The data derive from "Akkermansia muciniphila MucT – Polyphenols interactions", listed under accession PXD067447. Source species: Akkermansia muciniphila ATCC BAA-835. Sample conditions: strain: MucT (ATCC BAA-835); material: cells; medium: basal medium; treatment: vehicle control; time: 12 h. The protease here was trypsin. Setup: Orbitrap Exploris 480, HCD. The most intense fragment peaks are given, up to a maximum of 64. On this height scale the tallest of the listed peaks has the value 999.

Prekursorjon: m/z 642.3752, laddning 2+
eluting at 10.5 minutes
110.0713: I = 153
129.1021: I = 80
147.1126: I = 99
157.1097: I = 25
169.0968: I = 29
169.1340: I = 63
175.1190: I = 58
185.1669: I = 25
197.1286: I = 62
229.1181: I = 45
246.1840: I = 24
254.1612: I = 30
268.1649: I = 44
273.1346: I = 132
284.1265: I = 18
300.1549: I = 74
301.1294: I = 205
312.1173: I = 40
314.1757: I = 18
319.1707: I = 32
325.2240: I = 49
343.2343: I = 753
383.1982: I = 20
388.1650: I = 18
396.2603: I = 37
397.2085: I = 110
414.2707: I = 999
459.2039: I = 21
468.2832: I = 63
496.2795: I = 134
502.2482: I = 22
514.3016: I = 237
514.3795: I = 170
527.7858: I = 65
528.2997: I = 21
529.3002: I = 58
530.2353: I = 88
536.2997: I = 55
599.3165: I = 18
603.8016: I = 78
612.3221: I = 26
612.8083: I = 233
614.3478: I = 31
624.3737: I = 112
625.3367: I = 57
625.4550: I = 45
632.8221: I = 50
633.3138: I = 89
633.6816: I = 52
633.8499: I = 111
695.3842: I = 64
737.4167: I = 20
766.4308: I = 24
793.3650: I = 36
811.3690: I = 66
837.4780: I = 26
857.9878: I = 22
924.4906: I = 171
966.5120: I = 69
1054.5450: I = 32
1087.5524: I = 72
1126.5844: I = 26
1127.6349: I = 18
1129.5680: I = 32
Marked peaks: y1 +R 175.1190; y3 +GS 319.1707; y9++ 536.2997; y1-H2O 157.1097; y9-NH3 1054.5450; y9-NH3++ 527.7858; a2 185.1669; precursor-NH3++ 633.8499
Peptide: LVPRLEKEGSR, 90%
PTMs: none
Theoretical neutral mass: 1282.7357 Da
Precursor error: +0.1 ppm
Explained intensity: 7%
Bond coverage: 3 of 10